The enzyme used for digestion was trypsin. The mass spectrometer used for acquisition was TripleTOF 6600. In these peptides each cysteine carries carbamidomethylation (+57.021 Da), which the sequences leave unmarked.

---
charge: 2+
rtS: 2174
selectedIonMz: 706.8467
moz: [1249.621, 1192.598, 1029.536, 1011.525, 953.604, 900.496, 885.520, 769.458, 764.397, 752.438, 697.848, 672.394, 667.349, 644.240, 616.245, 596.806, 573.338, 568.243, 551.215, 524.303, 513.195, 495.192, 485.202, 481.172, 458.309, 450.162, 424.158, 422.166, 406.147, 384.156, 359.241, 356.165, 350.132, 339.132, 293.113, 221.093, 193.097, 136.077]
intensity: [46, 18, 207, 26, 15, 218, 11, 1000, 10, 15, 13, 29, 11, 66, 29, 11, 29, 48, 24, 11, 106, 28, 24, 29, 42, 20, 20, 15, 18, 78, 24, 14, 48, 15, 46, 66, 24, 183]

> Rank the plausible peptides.
YGYEMPVDVLAR, 0.99

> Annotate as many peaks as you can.
- 769.458: y7
- 900.496: y8
- 1029.536: y9
- 136.077: imm Y
- 513.195: b4
- 384.156: b3
- 644.240: b5
- 221.093: b2
- 350.132: GYE internal
- 293.113: YE internal
- 1249.621: y11
- 458.309: y4
- 481.172: GYEM internal
- 573.338: y5
- 616.245: a5
- 672.394: y6
- 495.192: b4-H2O
- 1011.525: y9-H2O
- 193.097: a2
- 485.202: a4
- 359.241: y3
- 1192.598: y10
- 752.438: y7-NH3
- 356.165: a3
- 697.848: p-H2O 2+
- 596.806: y10 2+

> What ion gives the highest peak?
m/z 769.458 = y7; the last 7 residues (PVDVLAR), charge 1+.

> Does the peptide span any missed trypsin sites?
No site was missed.

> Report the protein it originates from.
Proteasome subunit alpha type (CEY00_Acc23392, A0A2R6Q5B1), residues 105 to 116 (other genes whose proteins hold it: 2).